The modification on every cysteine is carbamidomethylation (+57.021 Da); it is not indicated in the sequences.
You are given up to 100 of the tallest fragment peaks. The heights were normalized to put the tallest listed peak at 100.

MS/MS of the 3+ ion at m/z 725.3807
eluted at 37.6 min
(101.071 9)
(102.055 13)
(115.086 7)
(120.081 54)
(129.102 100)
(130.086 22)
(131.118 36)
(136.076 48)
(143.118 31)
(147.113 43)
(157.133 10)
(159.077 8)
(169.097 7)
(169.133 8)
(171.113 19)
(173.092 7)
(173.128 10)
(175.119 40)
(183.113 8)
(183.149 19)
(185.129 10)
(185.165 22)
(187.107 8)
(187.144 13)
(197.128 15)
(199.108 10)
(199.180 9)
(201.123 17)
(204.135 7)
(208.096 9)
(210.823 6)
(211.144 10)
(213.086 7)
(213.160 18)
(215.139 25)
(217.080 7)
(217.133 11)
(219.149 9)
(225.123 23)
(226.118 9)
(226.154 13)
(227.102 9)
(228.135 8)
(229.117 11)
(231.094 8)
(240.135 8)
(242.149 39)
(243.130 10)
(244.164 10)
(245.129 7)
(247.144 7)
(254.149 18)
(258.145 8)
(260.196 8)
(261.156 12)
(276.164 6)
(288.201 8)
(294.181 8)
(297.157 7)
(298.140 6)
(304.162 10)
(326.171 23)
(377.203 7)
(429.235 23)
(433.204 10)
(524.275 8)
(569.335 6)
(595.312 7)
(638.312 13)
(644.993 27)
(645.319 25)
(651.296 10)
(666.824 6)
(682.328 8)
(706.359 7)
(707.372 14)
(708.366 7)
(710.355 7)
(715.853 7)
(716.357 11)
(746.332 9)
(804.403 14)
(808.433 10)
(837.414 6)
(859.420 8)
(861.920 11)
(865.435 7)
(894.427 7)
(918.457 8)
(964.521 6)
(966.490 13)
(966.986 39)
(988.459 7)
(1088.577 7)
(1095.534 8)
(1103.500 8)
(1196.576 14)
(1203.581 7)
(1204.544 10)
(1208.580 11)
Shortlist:
#1 LQPLDFKEN[+0.9840]AEQ[+0.9840]SRAAINK	75%
#2 LQPLDFKEN[+0.9840]AEQSRAAIN[+0.9840]K	10%
Annotation (first sequence):
  147.113 y1
  261.156 y2
  1088.577 y10
  666.824 y12 2+
  804.403 y14 2+
  861.920 y15 2+
  918.457 y16 2+
  966.986 y17 2+
  644.993 y17 3+
  242.149 b2
  129.102 y1-H2O
  130.086 y1-NH3
  225.123 b2-NH3
  326.171 PLD internal
  101.071 Imm-Q
  102.055 Imm-E
  120.081 Imm-F

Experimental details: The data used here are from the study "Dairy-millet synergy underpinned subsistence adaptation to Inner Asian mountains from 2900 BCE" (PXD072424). Recorded for this sample: organism: Homo sapiens; material: dental calculus; extract: EDTA demineralization, FASP tryptic digest. Digestion of the proteins employed trypsin. Data were collected on Q Exactive HF.